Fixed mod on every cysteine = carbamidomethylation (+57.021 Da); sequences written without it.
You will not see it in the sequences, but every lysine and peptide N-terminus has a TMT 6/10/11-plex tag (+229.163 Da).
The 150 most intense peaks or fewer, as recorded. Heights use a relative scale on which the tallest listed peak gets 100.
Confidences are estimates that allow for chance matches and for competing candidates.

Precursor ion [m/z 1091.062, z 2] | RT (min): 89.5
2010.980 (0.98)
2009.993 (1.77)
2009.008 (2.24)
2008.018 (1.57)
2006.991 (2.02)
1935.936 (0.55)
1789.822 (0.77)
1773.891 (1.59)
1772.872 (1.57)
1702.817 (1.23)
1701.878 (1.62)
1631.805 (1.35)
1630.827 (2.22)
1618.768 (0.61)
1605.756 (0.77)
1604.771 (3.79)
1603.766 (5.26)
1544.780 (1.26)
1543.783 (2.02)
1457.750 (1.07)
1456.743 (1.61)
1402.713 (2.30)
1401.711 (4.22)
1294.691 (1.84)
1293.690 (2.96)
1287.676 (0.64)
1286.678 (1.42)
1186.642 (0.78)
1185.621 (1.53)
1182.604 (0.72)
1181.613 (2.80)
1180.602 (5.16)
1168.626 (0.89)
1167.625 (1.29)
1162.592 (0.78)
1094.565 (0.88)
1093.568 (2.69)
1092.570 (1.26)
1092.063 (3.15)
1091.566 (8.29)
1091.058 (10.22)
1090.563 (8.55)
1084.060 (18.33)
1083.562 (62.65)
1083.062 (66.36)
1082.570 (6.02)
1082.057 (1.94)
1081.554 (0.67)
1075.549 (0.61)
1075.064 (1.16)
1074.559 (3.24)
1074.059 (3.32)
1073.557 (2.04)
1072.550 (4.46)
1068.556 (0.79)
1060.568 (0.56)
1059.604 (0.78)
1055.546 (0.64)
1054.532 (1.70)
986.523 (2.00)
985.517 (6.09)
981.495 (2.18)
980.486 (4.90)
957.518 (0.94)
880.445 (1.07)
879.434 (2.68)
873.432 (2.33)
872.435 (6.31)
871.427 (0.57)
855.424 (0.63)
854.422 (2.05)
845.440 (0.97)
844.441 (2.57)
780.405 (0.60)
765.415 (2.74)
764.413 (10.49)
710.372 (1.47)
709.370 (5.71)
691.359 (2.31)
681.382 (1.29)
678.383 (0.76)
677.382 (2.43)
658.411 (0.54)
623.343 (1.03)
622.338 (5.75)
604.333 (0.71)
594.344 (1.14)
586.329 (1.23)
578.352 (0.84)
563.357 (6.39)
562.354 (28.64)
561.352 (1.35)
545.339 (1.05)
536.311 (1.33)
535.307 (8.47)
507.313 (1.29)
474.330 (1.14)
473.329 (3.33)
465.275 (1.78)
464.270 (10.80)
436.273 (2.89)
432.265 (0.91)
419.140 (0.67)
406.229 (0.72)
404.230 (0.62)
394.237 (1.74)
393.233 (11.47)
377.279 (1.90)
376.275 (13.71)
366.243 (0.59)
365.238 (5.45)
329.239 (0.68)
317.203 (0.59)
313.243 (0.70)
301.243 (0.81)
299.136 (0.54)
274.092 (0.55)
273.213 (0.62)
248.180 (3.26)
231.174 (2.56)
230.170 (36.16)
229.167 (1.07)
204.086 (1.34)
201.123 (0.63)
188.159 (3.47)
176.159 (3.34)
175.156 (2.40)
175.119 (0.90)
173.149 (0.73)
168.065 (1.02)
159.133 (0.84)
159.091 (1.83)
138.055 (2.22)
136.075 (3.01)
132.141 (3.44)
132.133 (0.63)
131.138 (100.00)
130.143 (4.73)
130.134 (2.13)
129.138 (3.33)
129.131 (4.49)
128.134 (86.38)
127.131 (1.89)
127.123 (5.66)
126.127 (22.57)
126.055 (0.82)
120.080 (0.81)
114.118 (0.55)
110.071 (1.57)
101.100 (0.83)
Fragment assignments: nothing assigned
Rank 1: none found
Measured neutral mass: 2180.109 Da

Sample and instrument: The specimen is from Bos taurus. Recorded for this sample: material: serum; time: 12-24 h after calving; mixed groups: retained placenta and physiologic puerperium samples plus pooled internal standard. Peptides were generated by digestion with trypsin. Instrument used: Q Exactive.